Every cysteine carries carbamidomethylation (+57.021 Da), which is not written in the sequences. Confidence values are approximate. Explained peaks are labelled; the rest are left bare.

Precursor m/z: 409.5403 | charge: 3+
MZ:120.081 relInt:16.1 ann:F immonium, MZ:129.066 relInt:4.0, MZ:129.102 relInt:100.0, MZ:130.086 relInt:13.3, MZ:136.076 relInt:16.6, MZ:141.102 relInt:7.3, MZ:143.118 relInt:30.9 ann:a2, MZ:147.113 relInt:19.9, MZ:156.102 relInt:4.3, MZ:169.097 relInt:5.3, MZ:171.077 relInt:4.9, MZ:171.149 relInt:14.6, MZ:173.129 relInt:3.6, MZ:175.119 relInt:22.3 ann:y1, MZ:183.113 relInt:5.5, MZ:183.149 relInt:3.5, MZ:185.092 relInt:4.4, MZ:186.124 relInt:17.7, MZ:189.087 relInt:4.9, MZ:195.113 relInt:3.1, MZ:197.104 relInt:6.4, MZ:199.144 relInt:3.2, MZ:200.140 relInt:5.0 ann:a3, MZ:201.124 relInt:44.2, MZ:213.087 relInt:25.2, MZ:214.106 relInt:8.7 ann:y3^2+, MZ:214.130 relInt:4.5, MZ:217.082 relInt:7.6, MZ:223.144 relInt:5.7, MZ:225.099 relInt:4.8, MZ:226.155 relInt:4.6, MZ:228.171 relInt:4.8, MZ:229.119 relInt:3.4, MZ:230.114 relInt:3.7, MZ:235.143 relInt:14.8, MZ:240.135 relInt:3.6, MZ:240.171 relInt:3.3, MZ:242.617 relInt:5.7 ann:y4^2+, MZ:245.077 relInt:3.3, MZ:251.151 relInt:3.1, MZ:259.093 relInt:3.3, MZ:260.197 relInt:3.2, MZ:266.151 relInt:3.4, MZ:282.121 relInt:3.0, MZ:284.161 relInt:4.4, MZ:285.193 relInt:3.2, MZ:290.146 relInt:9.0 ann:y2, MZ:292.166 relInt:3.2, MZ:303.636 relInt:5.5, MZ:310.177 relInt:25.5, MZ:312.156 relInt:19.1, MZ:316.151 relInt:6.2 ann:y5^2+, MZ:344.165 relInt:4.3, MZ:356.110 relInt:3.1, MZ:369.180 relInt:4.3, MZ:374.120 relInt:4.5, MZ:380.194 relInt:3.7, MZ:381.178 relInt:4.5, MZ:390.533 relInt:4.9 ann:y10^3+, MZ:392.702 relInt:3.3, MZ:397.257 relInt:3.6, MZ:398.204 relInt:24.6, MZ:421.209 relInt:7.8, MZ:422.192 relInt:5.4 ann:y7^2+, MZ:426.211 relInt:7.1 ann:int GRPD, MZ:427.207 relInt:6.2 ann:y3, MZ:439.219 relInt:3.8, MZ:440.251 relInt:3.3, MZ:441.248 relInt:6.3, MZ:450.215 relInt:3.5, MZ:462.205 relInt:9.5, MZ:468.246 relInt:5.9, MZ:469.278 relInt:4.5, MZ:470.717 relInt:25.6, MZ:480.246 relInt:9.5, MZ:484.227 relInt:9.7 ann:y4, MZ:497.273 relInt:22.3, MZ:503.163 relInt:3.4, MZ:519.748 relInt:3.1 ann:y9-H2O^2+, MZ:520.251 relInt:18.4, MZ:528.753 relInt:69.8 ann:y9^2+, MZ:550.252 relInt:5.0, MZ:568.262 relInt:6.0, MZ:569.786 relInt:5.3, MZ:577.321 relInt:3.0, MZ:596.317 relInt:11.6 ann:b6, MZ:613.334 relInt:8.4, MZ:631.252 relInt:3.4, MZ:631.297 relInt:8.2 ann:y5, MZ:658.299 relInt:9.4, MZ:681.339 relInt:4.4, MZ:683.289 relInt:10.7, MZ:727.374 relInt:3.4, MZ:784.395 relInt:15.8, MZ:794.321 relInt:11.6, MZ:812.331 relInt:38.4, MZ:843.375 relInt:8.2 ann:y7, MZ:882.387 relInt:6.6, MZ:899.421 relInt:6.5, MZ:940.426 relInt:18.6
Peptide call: GLGRPDFGHDR (prob. 99%)
PTMs: none; Elemental formula: C52H79N19O16; Error: +3.1 ppm; Explained intensity: 23%; Bonds covered: 8 of 10; Neutral mass: 1225.599 Da
Another precursor seems to contribute: GKPDVVVKEDEEYK (4+, m/z 409.46): y1 at 147.113, b2 at 186.124, y2 at 310.177, b4 at 398.204, y3 at 439.219, b5 at 497.273, y4 at 568.262, y5 at 683.289, y6 at 812.331, y7 at 940.426

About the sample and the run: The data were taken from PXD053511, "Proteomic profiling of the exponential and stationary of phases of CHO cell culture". Organism(s): Cricetulus griseus. Sample details: strain: CHO-K1GS (non-antibody producing); material: cell pellet; medium: CD FortiCHO with 4 mM L-glutamine; treatment: cycloheximide before harvest; dose: 100 µg/ml for 5 min; time: 96 h (exponential phase). Proteins were subjected to digestion with trypsin. Run on Orbitrap Eclipse, fragmented with HCD.